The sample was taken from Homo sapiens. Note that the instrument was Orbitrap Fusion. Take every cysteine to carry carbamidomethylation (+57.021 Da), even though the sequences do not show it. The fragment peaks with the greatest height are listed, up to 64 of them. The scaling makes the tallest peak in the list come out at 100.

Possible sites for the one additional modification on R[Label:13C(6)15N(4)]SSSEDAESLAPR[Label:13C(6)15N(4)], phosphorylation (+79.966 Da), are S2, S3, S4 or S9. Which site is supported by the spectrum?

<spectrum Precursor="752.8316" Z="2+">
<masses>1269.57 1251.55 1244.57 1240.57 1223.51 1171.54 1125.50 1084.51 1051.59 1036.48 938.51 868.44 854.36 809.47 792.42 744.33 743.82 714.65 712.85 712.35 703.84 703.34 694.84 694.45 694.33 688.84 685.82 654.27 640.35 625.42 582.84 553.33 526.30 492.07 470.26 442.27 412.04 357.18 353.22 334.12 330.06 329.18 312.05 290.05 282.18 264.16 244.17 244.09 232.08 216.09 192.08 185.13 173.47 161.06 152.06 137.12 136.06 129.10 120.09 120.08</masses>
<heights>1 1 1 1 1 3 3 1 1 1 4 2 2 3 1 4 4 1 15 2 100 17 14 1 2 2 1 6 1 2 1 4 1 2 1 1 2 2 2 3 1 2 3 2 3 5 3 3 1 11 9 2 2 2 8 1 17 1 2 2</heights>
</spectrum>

Take b2 at 334.12 and y11 at 1171.54: this evidence fits S2 and not S3. Compatible with b2 at 334.12, y10 at 1084.51 and y11 at 1171.54: S2. Not compatible: S4. Supporting ion data: b2 at 334.12, y5 at 553.33 and y11 at 1171.54. Fit: S2, not S9. The site is S2: R[Label:13C(6)15N(4)]S[Phospho]SSEDAESLAPR[Label:13C(6)15N(4)].

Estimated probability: 90%
Not ruled out: R[Label:13C(6)15N(4)]SS[Phospho]SEDAESLAPR[Label:13C(6)15N(4)] 5%
Annotated peaks (top candidate): y1 = 185.13, y2 = 282.18, y3 = 353.22, y5 = 553.33, y8 = 868.44, y10 = 1084.51, y11 = 1171.54, b2 = 334.12, y12-H3PO4 = 1240.57, b6-H3PO4 = 654.27, b8-H3PO4 = 854.36, b11-H3PO4 = 1125.50, precursor-H3PO4++ = 703.84, precursor-H2O++ = 743.82, precursor-NH3++ = 744.33